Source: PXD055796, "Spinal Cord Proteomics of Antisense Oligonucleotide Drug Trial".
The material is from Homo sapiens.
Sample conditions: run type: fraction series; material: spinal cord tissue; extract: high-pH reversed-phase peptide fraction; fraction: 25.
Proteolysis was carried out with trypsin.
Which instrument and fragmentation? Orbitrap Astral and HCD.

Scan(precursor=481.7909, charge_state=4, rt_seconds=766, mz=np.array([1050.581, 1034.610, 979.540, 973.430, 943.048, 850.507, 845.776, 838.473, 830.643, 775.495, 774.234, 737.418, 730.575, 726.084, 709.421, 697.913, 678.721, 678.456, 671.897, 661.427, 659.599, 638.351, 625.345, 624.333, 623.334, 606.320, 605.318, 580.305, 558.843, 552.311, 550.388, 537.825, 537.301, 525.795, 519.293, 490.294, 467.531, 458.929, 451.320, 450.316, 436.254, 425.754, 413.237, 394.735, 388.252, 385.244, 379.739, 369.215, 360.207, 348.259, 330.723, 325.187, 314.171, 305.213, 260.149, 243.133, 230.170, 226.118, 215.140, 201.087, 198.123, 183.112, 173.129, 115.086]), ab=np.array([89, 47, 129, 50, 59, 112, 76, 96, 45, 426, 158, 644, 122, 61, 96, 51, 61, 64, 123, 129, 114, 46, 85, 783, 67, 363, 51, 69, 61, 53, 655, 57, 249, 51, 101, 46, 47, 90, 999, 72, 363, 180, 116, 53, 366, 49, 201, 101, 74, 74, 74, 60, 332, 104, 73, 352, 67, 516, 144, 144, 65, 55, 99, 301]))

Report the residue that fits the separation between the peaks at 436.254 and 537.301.
The spacing comes out at 101.047. That corresponds to threonine (T), residue mass 101.048.

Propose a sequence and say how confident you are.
{"(tmtpro)-MTSILEAVPQVK(tmtpro)": "confident"}

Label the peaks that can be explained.
198.12 → internal PQ-CO
201.09 → internal EA
215.14 → internal LE-CO
226.12 → internal PQ
243.13 → internal LE
305.21 → cleaved tag
314.17 → internal LEA
325.19 → internal VPQ
379.74 → y4-NH3++
388.25 → y4++
413.24 → internal LEAV
436.25 → b1
451.32 → y1
519.29 → b2-H2O
537.30 → b2
537.83 → y7++
550.39 → y2
606.32 → b3-H2O
624.33 → b3
709.42 → a4
737.42 → b4
775.50 → y4
850.51 → b5
979.54 → b6
1050.58 → b7

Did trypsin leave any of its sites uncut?
No, none.

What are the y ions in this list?
y1, y2, y4 and y7.

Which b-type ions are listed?
b1, b2, b3, b4, b5, b6 and b7.

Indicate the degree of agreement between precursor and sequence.
Calculated m/z 481.7913 implies an error of -0.8 ppm.